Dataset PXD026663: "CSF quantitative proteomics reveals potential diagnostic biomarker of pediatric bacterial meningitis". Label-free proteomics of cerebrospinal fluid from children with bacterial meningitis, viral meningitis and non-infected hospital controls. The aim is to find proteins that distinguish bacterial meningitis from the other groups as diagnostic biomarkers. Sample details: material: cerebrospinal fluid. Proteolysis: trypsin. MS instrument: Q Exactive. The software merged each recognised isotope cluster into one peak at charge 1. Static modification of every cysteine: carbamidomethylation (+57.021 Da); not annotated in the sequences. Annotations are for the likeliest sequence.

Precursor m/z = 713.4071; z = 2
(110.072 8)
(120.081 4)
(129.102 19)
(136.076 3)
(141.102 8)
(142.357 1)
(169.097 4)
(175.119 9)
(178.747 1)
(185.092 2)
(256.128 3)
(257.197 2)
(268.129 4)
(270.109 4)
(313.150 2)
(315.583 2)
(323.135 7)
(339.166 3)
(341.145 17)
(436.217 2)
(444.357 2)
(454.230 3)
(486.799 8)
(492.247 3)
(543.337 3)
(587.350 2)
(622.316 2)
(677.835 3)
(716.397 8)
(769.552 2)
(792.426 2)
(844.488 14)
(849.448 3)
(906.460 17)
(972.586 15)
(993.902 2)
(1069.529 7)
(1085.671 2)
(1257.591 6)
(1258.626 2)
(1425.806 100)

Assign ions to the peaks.
1425.806	p
341.145	b4
972.586	y8
844.488	y7
175.119	y1
716.397	y6
486.799	y8++
323.135	b4-H2O
270.109	b3
454.230	b5
543.337	y9++
1085.671	y9
313.150	a4
587.350	y5
436.217	b5-H2O

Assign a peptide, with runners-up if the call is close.
  (pyro)-QASAIKKEELVAR (confidence 99%)

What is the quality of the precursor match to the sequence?
The expected m/z is 713.4066, making the error +0.6 ppm.